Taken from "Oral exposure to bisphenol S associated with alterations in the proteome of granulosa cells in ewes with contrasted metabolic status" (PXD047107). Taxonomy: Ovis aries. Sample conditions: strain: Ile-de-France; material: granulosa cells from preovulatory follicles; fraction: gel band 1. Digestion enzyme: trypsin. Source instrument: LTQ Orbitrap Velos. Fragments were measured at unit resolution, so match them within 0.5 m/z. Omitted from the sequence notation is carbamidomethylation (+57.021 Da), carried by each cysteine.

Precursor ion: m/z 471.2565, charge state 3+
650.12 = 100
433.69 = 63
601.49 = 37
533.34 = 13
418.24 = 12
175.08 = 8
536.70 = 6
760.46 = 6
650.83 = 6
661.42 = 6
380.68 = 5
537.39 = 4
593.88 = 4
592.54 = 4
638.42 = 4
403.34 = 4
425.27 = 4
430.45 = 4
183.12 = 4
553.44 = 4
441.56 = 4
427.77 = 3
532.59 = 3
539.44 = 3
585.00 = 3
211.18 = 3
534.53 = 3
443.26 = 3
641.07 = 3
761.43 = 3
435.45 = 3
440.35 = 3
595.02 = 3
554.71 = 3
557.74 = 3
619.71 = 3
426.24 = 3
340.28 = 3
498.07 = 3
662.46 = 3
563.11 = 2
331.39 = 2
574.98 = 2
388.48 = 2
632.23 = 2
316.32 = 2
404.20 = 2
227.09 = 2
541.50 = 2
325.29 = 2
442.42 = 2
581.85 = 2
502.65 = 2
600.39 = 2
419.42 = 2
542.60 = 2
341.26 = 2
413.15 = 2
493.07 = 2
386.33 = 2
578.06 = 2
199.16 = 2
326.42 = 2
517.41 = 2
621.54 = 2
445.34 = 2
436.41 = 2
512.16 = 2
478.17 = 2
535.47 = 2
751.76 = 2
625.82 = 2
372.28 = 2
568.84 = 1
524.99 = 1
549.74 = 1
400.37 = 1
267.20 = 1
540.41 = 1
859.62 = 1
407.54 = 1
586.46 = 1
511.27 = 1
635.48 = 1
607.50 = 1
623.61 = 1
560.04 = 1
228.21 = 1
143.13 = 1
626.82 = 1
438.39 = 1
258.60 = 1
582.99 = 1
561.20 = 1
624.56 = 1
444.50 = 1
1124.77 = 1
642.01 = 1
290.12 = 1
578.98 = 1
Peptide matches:
- LPENVVVKDQDR | 99%
Molecular formula: C60H102N18O21; Calculated monoisotopic mass: 1410.7467 Da; Error: +0.7 ppm; Explained intensity: 61%; Bond coverage: 9 of 11; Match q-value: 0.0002; Neutral mass: 1410.748 Da; Order not fixed by the main ion series: N4-V5, Q10-D11
What each peak is:
y11(2+): 650.12
y11(3+): 433.69
y10(2+): 601.49
y4: 533.34
y3: 418.24
y1: 175.08
y6: 760.46
y5: 661.42
y6(2+): 380.68
y7(2+): 430.45
a2: 183.12
b5: 553.44
b2: 211.18
y4 iso1: 534.53
y6 iso1: 761.43
b8(2+): 440.35
b3: 340.28
y5 iso1: 662.46
y3 iso1: 419.42